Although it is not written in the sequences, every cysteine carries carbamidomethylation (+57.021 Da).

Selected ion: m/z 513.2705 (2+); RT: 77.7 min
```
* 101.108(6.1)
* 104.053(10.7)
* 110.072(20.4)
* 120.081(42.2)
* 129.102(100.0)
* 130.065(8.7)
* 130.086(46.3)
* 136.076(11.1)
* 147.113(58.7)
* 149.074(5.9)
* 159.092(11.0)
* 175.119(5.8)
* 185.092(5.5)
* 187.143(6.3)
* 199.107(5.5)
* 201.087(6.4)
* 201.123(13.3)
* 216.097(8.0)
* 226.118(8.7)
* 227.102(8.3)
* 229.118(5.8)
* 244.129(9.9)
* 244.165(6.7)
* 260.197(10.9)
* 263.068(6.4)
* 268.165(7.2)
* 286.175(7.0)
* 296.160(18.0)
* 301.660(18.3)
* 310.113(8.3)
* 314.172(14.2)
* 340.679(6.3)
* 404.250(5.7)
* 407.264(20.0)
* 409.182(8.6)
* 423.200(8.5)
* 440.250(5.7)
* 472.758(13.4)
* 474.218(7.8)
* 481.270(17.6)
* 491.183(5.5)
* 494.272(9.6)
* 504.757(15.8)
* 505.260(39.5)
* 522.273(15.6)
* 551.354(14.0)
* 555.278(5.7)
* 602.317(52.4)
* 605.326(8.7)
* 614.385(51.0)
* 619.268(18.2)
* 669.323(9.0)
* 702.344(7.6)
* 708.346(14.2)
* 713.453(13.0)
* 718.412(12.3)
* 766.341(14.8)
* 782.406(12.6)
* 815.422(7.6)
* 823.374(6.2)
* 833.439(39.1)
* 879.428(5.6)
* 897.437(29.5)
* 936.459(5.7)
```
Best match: KDIM[Oxidation]DFLK
Confidence in the match: very strong
Modifications: oxidation on M4
Elemental formula: C46H76N10O14S
Precursor mass error: +0.1 ppm
Intensity explained: 56%
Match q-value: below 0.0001
Precursor neutral mass: 1024.526 Da
Order not shown by the fragments: M4-D5
Fragment annotation:
a_1	101.108
imm M	104.053
imm F	120.081
y_1-H2O	129.102
y_1-NH3	130.086
y_1	147.113
b_2-H2O	226.118
b_2-NH3	227.102
b_2	244.129
y_2	260.197
y_3	407.264
b_4-CH4SO	440.250
p-CH4SO^2	481.270
int DIM[Oxidation]D	491.183
p-NH3^2	504.757
y_4-NH3	505.260
b_5-CH4SO	555.278
y_5-CH4SO	605.326
b_5	619.268
y_5	669.323
b_6-CH4SO	702.344
y_6-CH4SO	718.412
b_6	766.341
y_6	782.406
y_7-CH4SO	833.439
b_7	879.428
y_7	897.437

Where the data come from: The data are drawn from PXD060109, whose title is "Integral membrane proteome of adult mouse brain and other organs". Sample organism: Mus musculus. Sample conditions: genotype: wild type; material: kidney; extract: integral membrane fraction (carbonate-extracted); time: adult. Proteins were subjected to digestion with trypsin.